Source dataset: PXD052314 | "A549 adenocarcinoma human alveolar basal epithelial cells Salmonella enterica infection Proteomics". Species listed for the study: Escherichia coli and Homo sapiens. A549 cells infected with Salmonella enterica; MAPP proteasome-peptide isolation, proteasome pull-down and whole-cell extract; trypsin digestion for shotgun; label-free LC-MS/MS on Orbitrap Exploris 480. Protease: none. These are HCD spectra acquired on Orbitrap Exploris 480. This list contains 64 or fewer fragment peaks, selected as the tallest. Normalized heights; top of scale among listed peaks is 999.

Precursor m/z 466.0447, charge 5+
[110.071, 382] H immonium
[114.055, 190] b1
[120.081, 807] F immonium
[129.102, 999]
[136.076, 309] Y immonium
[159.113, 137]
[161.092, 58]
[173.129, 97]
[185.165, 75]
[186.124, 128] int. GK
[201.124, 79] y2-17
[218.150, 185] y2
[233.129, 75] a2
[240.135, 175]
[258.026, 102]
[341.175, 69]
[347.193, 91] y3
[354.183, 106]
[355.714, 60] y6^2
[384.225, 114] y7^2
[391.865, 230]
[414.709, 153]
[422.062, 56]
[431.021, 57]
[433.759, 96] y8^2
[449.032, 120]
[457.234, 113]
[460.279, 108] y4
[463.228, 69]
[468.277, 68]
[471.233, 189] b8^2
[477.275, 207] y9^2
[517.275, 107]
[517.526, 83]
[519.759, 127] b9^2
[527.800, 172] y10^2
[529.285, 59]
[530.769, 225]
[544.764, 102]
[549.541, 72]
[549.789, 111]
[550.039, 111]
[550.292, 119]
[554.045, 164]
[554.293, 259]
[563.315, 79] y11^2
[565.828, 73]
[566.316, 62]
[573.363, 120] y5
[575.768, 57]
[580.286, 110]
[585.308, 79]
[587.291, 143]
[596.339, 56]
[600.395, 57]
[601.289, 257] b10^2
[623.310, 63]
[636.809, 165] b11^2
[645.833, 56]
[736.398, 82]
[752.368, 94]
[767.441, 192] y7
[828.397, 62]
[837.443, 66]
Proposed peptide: (ac)-AFGKSHRDPYATSVGHLIEKA
Probability correct: 0.99
Modifications: acetylation on the N-terminus; Calculated monoisotopic mass: 2325.1866 Da; Precursor mass error: +0.2 ppm; Matched intensity: 44%; Bonds covered: 13 of 20; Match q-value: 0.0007; Protein match: TOM1-like protein 1 (TOM1L1, O75674); Taxon: Homo sapiens; Order taken from the database: F2-D8, K20-A21